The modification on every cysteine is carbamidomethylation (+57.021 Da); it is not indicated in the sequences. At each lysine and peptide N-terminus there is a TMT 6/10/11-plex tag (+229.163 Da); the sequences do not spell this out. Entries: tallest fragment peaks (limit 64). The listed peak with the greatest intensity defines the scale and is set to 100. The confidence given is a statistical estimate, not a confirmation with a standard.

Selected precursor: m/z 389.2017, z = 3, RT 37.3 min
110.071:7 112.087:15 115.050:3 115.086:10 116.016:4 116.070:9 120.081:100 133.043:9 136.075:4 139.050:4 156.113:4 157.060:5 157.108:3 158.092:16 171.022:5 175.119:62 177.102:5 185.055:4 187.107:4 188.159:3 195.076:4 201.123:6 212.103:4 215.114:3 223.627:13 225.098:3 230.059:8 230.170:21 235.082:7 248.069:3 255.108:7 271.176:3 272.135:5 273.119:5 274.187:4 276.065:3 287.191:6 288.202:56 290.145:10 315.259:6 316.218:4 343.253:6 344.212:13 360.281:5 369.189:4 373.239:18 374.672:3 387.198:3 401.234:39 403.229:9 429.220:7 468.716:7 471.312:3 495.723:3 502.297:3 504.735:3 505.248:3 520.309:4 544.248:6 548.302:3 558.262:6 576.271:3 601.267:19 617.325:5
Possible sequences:
* GGGFGDRDR (firm)
Formula: C45[13C]4H77N16[15N]O16
Precursor mass error: -0.5 ppm
Intensity explained: 60%
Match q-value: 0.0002
Taxon: Homo sapiens
Observed mass: 1164.583 Da
Residues the ladder does not order: G5-D6
Peaks accounted for: 112.087 immonium R-NH3 | 115.050 internal GG | 120.081 immonium F | 157.108 y1-H2O | 158.092 y1-NH3 | 175.119 y1 | 215.114 y3-NH3++ | 223.627 y3++ | 230.170 intact tag | 272.135 y2-H2O | 273.119 y2-NH3 | 287.191 b1 | 290.145 y2 | 316.218 a2 | 344.212 b2 | 373.239 a3 | 374.672 y6-NH3++ | 401.234 b3 | 429.220 y3-NH3 | 520.309 a4 | 544.248 y4-NH3 | 548.302 b4 | 601.267 y5-NH3

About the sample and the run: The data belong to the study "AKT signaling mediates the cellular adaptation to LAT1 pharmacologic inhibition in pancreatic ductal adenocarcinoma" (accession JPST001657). The sample was prepared from Homo sapiens. The study asks how pancreatic cancer cells adapt to pharmacologic inhibition of the amino acid transporter LAT1. MIA PaCa-2 cells were treated with the LAT1 inhibitor JPH203, and a second experiment combined it with the AKT inhibitor MK-2206. Each experiment is one TMT-multiplexed set: the phosphoproteomics set was enriched by IMAC and run as several fractions, and the combination set was run as two runs. Conditions of this sample: strain: MIA PaCa-2; material: cells. Proteins were proteolysed with trypsin. Mass spectrometer: Q Exactive.